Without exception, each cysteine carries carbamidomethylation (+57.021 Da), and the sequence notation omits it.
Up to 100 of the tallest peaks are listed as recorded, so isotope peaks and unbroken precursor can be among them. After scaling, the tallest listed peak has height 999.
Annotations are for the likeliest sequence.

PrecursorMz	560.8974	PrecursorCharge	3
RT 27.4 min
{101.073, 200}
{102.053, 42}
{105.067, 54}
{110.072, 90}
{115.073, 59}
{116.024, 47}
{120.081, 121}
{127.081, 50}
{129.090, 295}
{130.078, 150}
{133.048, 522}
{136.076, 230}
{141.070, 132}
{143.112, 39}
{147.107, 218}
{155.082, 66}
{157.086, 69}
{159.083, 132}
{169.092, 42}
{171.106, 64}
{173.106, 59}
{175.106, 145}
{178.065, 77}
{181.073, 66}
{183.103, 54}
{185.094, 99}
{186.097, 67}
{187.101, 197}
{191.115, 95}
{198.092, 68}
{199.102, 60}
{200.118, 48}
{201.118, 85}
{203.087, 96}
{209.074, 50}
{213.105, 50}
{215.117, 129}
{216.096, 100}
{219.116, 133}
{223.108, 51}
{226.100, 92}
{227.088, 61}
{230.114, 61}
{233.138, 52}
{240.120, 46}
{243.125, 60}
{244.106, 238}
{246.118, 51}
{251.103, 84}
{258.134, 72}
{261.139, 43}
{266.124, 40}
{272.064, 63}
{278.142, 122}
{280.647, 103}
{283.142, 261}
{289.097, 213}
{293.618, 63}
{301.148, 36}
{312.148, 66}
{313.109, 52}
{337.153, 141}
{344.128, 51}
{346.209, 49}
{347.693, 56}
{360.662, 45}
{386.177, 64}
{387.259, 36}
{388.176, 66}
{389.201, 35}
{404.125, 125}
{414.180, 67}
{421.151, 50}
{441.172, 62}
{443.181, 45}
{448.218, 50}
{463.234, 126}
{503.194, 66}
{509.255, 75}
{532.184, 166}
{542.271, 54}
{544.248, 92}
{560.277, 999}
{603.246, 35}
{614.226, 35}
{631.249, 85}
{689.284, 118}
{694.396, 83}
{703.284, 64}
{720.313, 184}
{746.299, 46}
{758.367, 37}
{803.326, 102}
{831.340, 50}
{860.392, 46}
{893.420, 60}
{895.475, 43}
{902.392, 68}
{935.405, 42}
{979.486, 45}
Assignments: {"463.234": "y(4)", "280.647": "y(5)²⁺", "720.313": "y(6)", "360.662": "y(6)²⁺", "935.405": "y(8)", "404.125": "b(3)", "532.184": "b(4)", "631.249": "b(5)", "703.284": "y(6)-NH3", "831.340": "y(7)-NH3", "614.226": "b(5)-NH3", "216.096": "a(2)", "101.073": "Q immonium"}
Interpretation: DQCQVDSQCPGQMK
Estimated probability: 90%
Modified residues: only the fixed ones; Formula: C64H105N21O26S3; Precursor error: +0.1 ppm; Share of listed intensity explained: 13%; Backbone bonds with an ion: 7 of 13

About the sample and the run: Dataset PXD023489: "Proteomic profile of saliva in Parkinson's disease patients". The sample was sourced from Homo sapiens. Sample details: material: saliva. Protein digestion was performed with trypsin. Analysis was carried out on Q Exactive.